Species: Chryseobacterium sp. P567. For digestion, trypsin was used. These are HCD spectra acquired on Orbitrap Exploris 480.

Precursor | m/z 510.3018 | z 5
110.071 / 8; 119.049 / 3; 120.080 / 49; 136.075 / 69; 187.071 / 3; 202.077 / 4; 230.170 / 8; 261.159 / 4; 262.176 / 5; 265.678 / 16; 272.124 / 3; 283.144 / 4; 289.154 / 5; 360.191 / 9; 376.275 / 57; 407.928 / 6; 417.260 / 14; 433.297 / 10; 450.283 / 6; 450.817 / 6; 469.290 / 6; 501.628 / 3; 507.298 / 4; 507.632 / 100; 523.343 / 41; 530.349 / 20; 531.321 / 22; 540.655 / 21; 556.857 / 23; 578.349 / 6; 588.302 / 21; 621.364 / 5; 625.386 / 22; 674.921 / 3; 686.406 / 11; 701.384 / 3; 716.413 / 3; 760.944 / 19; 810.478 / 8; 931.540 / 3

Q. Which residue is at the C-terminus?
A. K = lysine.

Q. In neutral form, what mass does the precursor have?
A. In daltons, 2546.473, from (m/z − 1.00728) × 5.

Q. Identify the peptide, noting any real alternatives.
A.
  [TMT6plex]-IISK[TMT6plex]PDHVGDVLEYFK[TMT6plex] [99%]

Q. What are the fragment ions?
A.
- 110.071: immonium H
- 120.080: immonium F
- 136.075: immonium Y
- 230.170: intact tag
- 262.176: y2^2
- 272.124: int. VGD
- 376.275: y1
- 417.260: b7^3
- 450.283: b8^3
- 450.817: b4^2
- 469.290: b9^3
- 507.632: b10^3
- 523.343: y2
- 540.655: b11^3
- 556.857: b6^2
- 578.349: b12^3
- 621.364: b13^3
- 625.386: b7^2
- 674.921: b8^2
- 686.406: y3
- 760.944: b10^2
- 810.478: b11^2
- 931.540: b13^2